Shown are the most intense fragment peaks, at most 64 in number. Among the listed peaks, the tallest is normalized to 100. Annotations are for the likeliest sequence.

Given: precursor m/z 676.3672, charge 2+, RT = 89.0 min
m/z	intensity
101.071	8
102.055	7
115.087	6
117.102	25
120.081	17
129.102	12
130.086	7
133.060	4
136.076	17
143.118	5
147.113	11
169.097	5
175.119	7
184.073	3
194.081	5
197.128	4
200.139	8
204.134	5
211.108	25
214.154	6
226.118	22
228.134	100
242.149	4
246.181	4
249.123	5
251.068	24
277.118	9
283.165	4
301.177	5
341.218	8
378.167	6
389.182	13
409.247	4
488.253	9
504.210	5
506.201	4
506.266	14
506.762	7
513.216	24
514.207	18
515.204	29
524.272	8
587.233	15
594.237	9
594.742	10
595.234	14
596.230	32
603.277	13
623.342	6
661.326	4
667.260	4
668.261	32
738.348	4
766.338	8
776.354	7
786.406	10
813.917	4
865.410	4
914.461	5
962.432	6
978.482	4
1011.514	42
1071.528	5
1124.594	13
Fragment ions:
mz,ion
101.07,imm(Q)
129.10,y1-H2O
130.09,y1-NH3
136.08,imm(Y)
147.11,y1
200.14,a2
211.11,b2-NH3
228.13,b2
246.18,y2
341.22,b3
378.17,internal-YVD
389.18,internal-PQY
409.25,y3
488.25,internal-PQYV
524.27,y4
603.28,internal-PQYVD
623.34,y5
766.34,internal-PQYVDY
786.41,y6
914.46,y7
1011.51,y8
1124.59,y9
Suggested sequence: VQLPQYVDYVK (0.99)
Molecular formula: C64H98N14O18 | Share of listed intensity explained: 44% | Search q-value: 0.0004 | Observed mass: 1350.720 Da | Stretches of unproven order: V1-Q2

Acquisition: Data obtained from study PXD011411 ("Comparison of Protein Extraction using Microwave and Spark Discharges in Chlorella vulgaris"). Species sampled: Chlorella vulgaris. Recorded for this sample: material: whole cells; treatment: spark discharge; extract: pellet; time: directly processed. Digestion of the proteins employed trypsin. The spectra come from Q Exactive, and fragmentation was by HCD.